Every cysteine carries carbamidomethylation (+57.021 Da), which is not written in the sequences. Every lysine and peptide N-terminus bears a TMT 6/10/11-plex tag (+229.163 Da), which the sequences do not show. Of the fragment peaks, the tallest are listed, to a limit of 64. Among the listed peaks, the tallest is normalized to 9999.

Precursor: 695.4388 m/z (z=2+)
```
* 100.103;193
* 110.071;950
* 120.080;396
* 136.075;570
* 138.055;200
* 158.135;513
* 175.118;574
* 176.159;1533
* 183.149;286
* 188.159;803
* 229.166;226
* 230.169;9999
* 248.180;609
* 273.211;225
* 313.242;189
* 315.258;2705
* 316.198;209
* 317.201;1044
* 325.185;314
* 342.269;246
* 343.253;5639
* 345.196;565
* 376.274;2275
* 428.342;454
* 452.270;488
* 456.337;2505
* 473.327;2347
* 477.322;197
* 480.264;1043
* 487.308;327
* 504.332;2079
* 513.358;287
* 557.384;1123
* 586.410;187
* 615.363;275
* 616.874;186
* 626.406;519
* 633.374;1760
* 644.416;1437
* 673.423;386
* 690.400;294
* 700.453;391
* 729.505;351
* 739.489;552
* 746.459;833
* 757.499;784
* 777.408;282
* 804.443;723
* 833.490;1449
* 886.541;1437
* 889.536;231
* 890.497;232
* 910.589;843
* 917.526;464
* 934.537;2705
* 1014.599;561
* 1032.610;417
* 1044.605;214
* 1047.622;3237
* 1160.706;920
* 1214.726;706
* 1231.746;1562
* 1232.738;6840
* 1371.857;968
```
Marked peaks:
376.274	y1
504.332	y2
633.374	y3
746.459	y4
833.490	y5
934.537	y6
1047.622	y7
343.253	b1
456.337	b2
557.384	b3
644.416	b4
757.499	b5
886.541	b6
1014.599	b7
487.308	y2-NH3
615.363	y3-H2O
626.406	b4-H2O
739.489	b5-H2O
315.258	a1
428.342	a2
729.505	a5
230.169	tag ion
Peptide call: IITSIEQK
Reliability: near certain
Calculated mass: 1388.8645 Da
Error: -1.0 ppm
Backbone bonds with an ion: 7 of 7
Organism: Nematostella vectensis

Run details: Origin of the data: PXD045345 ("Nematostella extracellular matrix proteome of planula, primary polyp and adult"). Organism of origin: Nematostella vectensis. Recorded for this sample: material: decellularized mesoglea (extracellular matrix). For digestion, trypsin was used. Data acquired on Q Exactive.